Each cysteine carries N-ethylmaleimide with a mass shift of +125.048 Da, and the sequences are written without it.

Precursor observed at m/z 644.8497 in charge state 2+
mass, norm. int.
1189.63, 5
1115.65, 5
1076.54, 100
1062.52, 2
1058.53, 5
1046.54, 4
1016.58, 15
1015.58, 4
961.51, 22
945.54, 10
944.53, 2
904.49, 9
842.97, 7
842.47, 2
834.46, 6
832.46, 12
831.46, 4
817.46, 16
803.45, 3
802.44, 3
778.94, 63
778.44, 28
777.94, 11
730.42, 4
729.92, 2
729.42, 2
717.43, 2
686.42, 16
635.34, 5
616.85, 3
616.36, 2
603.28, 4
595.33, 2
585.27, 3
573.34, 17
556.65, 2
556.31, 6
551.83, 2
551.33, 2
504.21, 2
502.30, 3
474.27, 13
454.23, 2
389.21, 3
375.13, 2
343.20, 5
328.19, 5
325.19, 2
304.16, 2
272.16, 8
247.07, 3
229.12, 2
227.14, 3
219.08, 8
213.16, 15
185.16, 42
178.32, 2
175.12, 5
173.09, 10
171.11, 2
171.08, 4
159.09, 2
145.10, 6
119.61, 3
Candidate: VIDGSMIVGLER 99%
Elemental formula: C55H97N15O18S
Calculated mass: 1287.6857 Da
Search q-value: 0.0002
Precursor neutral mass: 1287.685 Da
Order not shown by the fragments: G9-L10
Fragment annotation: {"y1": 175.12, "y2": 304.16, "y4": 474.27, "y5": 573.34, "y6": 686.42, "y7": 817.46, "y8": 904.49, "y9": 961.51, "y10": 1076.54, "y11": 1189.63, "b2": 213.16, "b3": 328.19, "b6": 603.28, "y5-17": 556.31, "y10-18": 1058.53, "b5-18": 454.23, "b6-18": 585.27, "a2": 185.16, "internal-GL": 171.11, "internal-SM": 219.08, "internal-ID": 229.12}

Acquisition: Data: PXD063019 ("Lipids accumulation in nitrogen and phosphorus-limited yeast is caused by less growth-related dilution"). The study's record names Yarrowia lipolytica and Rhodotorula toruloides. Conditions of this sample: strain: IFO0880; material: cells; method: label-free data-dependent acquisition, Orbitrap Fusion Lumos. Peptides were produced with trypsin as the protease. Ions fragmented via HCD.